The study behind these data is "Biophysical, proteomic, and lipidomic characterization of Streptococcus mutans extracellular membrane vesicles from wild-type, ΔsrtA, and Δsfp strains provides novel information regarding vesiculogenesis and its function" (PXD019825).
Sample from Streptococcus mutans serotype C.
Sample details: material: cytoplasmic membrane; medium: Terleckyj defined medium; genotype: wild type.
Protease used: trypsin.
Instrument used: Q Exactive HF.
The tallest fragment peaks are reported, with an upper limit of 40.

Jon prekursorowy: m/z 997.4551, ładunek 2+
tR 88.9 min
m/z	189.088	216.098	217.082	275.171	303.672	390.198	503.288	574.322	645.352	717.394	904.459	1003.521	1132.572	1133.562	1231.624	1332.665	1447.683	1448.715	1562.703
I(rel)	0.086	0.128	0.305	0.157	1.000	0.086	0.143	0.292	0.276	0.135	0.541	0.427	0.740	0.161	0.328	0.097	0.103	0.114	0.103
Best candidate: SENTDDTVEVMQAALDGAK
Match probability: 99%
Elemental formula: C80H132N22O35S; Precursor error: +0.5 ppm; Explained intensity: 71%; Backbone bonds with an ion: 12 of 18; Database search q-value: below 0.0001; From protein: DAK2 domain-containing protein (IGS65_006665, A0AAX1K0X4); Protein positions: 146-164; Precursor neutral mass: 1992.896 Da; Stretches of unproven order: S1-E2, N3-D5, M11-Q12, G17-K19
Interpreted peaks: 189.088 = a2; 216.098 = NT internal; 217.082 = b2; 275.171 = y3; 390.198 = y4; 503.288 = y5; 574.322 = y6; 645.352 = y7; 904.459 = y9; 1003.521 = y10; 1132.572 = y11; 1231.624 = y12; 1332.665 = y13; 1447.683 = y14